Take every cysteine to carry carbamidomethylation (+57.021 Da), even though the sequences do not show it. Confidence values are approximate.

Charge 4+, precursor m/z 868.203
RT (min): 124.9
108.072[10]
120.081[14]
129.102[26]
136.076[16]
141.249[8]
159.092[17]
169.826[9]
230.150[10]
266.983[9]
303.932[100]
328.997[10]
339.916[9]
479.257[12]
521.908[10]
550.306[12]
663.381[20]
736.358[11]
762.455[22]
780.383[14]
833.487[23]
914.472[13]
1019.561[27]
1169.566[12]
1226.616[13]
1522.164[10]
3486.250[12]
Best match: TKDLVELDPEVEGTKHNATEMIWAVLAAFNK
ID confidence: probable
Molecular formula: C155H245N39O49S
Calculated monoisotopic mass: 3468.7599 Da
Bonds covered: 10 of 30
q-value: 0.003
Source protein: Golgi phosphoprotein 3-like (Golph3l, Q8R088)
Taxon: Mus musculus
Neutral mass: 3468.783 Da
Order not shown by the fragments: T1-K2, D3-D8, P9-E20, A28-K31
Peak labels:
y9	1019.561
y1-H2O	129.102
y8	833.487
y7	762.455
y6	663.381
imm W	159.092
imm F	120.081
b8	914.472
b21 2+	1169.566
y4	479.257
y5	550.306
b20 3+	736.358
b2	230.150

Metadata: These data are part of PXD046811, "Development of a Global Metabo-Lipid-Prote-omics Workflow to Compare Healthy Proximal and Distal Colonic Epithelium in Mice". Organism: Mus musculus. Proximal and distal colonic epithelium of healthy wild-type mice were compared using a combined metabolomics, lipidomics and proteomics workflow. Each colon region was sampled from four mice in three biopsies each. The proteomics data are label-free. Recorded for this sample: genotype: wild type; health: healthy. The protease used was trypsin. These are HCD spectra acquired on Q Exactive HF-X.